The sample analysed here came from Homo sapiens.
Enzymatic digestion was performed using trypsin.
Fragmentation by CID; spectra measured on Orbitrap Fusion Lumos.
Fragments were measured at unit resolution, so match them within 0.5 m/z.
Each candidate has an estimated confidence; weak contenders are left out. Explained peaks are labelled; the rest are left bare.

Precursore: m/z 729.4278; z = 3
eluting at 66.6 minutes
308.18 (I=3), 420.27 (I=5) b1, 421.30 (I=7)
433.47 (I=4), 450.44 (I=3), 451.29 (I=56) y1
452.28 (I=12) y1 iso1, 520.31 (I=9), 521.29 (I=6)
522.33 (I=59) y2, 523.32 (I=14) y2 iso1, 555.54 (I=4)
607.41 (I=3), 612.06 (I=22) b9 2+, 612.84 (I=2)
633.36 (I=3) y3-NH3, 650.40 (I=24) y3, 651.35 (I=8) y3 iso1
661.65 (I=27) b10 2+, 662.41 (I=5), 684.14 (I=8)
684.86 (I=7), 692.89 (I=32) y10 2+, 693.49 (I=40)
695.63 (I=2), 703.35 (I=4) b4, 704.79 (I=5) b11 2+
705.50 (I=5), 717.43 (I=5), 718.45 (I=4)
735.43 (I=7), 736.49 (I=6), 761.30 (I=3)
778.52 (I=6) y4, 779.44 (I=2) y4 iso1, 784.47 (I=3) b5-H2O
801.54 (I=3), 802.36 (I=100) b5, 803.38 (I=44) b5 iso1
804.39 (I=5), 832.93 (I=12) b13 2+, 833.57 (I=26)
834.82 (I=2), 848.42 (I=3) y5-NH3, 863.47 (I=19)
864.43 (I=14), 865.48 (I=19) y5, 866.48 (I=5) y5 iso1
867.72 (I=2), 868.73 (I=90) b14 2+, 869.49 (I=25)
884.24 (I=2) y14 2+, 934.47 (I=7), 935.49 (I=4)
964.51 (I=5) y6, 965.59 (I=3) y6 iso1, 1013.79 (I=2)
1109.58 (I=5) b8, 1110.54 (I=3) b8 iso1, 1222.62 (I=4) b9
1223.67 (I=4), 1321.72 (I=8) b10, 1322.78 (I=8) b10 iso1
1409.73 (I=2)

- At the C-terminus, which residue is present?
  Lysine, i.e. K.

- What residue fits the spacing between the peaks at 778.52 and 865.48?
  The spacing comes out at 86.96. That corresponds to serine (S), residue mass 87.03.

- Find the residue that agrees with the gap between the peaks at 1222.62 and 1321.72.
  The peaks are 99.10 apart, matching valine (V) with residue mass 99.07.

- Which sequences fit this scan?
  [+304.2071]-DPEGVPPLLVSQQAK[+304.2071]
Confidence in the match: secure
Could also be: none close

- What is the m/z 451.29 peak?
  The peak at m/z 451.29 comes from y1, that is, the last residue (K), charge 1+.

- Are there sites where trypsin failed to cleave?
  Missed cleavages: none.